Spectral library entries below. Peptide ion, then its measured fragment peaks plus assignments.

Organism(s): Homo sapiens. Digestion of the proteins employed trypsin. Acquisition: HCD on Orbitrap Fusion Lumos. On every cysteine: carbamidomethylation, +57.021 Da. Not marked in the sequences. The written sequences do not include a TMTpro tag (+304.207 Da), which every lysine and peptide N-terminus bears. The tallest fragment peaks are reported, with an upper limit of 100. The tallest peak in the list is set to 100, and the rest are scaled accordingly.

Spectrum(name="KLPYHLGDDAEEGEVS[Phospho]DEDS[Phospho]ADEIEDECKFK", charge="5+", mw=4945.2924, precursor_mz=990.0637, peakList=[(110.071, 29, "Imm-H"), (120.081, 12, "Imm-F"), (136.076, 13, "Imm-Y"), (138.055, 18), (141.102, 7), (169.097, 11), (169.134, 9), (175.119, 20), (181.579, 19), (204.087, 11), (213.087, 7), (226.119, 8), (230.170, 42), (233.180, 24), (240.134, 9), (241.082, 9), (245.077, 13), (249.123, 13), (256.093, 7), (259.093, 11), (272.172, 8), (274.092, 8), (277.118, 11), (284.124, 8), (305.215, 42, "intact tag"), (316.114, 8, "int. DAE"), (323.225, 11), (326.183, 9), (343.209, 8), (359.204, 10), (369.225, 10), (369.262, 8, "b1 2+"), (371.120, 8), (376.288, 10), (388.288, 35), (404.283, 28), (425.804, 22, "b2 2+"), (451.320, 70, "y1"), (456.293, 18), (491.315, 9), (508.341, 7), (515.849, 8, "y3 2+"), (541.865, 12), (548.373, 12), (549.984, 31, "b9 3+"), (554.871, 9), (555.862, 28, "b4 2+"), (562.352, 12), (573.663, 10, "b10 3+"), (573.997, 13, "b10 3+ isotope"), (595.864, 11, "y4 2+"), (596.365, 15, "y4 2+ isotope"), (598.389, 20, "y2"), (610.394, 28), (616.676, 21, "b11 3+"), (624.391, 49, "b5 2+"), (659.691, 9, "b12 3+"), (660.025, 20, "b12 3+ isotope"), (660.387, 13, "y5 2+"), (663.327, 16), (678.696, 10, "b13 3+"), (679.032, 17, "b13 3+ isotope"), (680.933, 13, "b6 2+"), (681.434, 14, "b6 2+ isotope"), (691.395, 27), (717.899, 21, "y6 2+"), (721.712, 8, "b14 3+"), (722.381, 9, "int. ECK"), (723.415, 14), (737.516, 19, "b1"), (762.431, 35), (766.958, 17, "b8 2+"), (773.414, 9, "y7-H2O 2+"), (776.410, 9), (782.420, 33, "y7 2+"), (782.922, 40, "y7 2+ isotope"), (793.867, 7), (816.419, 10), (824.471, 37, "b9 2+"), (829.392, 10), (838.962, 19, "y8 2+"), (839.463, 25, "y8 2+ isotope"), (850.600, 22, "b2"), (859.989, 12, "b10 2+"), (863.478, 16), (891.474, 100), (894.478, 9, "y9-H2O 2+"), (903.483, 16, "y9 2+"), (924.510, 24, "b11 2+"), (960.996, 10, "y10 2+"), (961.498, 15, "y10 2+ isotope"), (962.547, 9), (972.489, 30), (973.473, 35), (1017.544, 14, "b13 2+"), (1068.568, 8), (1082.064, 14, "b14 2+"), (1082.565, 34, "b14 2+ isotope"), (1088.538, 8, "y13-H3PO4 2+"), (1110.714, 8, "b4")])
Confidence: confident, 99%

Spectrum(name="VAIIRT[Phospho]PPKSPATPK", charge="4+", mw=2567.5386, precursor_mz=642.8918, peakList=[(110.071, 23), (120.081, 14), (136.062, 7), (136.076, 15), (141.102, 12), (169.097, 7), (173.150, 10), (175.119, 19), (199.108, 10), (201.123, 7), (227.102, 9), (230.170, 46), (232.177, 9), (233.180, 19), (274.690, 11, "y2 2+"), (305.215, 64, "intact tag"), (323.225, 29), (348.257, 10), (388.288, 47), (393.258, 10), (404.283, 13, "b1"), (418.299, 8), (451.320, 75, "y1"), (465.825, 16), (470.817, 100, "b6-H3PO4 2+"), (477.263, 7), (499.284, 10), (519.806, 31, "b6 2+"), (526.299, 12), (526.550, 15), (533.298, 28), (533.549, 19), (538.352, 10), (548.373, 53, "y2"), (552.368, 8), (554.570, 20), (554.821, 8), (561.569, 30), (561.819, 19), (562.352, 8), (579.587, 10), (586.336, 16), (586.586, 26), (586.876, 7), (588.404, 16, "b3"), (593.835, 7), (593.875, 31), (598.378, 16), (604.095, 20), (604.346, 29), (618.367, 11), (618.397, 19, "precursor-H3PO4 4+"), (622.901, 31), (629.113, 7), (629.364, 8), (675.402, 7), (677.146, 8), (686.379, 9), (693.634, 8), (706.556, 14), (717.452, 15, "y8 2+"), (722.140, 12), (722.391, 16), (738.117, 8), (738.788, 9), (739.793, 14), (744.120, 10), (745.795, 17), (749.458, 9), (765.978, 44, "y9 2+"), (766.813, 9), (770.815, 13), (772.154, 8), (772.448, 10), (772.488, 17), (778.492, 13), (780.448, 8), (785.510, 8), (786.509, 11), (789.409, 9), (805.460, 9), (809.313, 7), (817.511, 7, "y5"), (882.532, 8, "int. PPKSPA"), (904.541, 8, "y6"), (940.625, 18, "b6-H3PO4"), (1030.620, 12), (1031.627, 17), (1035.608, 13), (1040.630, 7), (1041.629, 9), (1044.617, 9), (1056.649, 7), (1079.663, 7), (1080.672, 15), (1081.670, 18), (1090.675, 12), (1124.642, 11), (1375.831, 12), (1376.828, 12)])
Confidence: confident, 99%